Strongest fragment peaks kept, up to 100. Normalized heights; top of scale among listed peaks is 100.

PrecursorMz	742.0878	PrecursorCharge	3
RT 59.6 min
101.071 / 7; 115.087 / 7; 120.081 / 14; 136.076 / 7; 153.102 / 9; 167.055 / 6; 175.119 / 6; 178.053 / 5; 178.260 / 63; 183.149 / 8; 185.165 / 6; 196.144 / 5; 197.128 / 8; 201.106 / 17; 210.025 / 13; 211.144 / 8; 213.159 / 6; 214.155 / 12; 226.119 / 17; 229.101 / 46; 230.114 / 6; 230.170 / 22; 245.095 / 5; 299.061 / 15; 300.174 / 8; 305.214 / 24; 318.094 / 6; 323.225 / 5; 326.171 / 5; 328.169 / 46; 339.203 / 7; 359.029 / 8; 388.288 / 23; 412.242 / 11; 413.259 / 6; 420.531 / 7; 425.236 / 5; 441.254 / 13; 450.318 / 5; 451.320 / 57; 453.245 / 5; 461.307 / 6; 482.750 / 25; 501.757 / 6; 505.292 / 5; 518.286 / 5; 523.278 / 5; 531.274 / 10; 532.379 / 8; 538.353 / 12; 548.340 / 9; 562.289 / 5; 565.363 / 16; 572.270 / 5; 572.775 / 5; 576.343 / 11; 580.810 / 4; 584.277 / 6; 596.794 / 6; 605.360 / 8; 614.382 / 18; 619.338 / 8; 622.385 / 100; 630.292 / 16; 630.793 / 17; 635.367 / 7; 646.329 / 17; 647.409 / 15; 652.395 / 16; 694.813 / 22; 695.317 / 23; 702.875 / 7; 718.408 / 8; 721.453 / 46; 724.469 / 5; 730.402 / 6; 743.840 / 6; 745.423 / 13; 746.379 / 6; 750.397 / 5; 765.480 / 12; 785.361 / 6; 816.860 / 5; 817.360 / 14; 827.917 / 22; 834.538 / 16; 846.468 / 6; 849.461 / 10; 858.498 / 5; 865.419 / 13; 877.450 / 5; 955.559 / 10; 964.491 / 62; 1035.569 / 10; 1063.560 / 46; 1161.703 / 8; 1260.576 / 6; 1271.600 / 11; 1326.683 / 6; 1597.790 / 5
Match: VK[TMTpro]DSDDVPMVLVGNK[TMTpro]
Estimated confidence: 99%
Modifications: a TMTpro tag on K2 and a TMTpro tag on K15; Bonds covered: 12 of 14; Measured neutral mass: 2223.242 Da; Order taken from the database: V1-K2, S4-D5
Ions assigned:
y1+ 451.320
y2+ 565.363
y3+ 622.385
y4+ 721.453
y5+ 834.538
y8+ 1161.703
b2+ 532.379
b3+ 647.409
b5+ 849.461
b5++ 425.236
b6+ 964.491
b6++ 482.750
b7+ 1063.560
b8++ 580.810
b9++ 646.329
y2-NH3+ 548.340
y3-NH3+ 605.360
b7-H2O++ 523.278
a7+ 1035.569
internal DSD 318.094
internal VPM 328.169
internal PMVL 441.254
internal K[TMTpro]DS 635.367
internal K[TMTpro]DSD 750.397
tag ion 305.214

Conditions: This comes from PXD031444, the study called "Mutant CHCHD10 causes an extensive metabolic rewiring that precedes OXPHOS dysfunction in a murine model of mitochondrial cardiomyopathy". Species of origin: Mus musculus. Conditions of this sample: material: heart. Proteins were subjected to digestion with trypsin. Fragmentation was carried out by HCD, with Orbitrap Fusion Lumos as the instrument.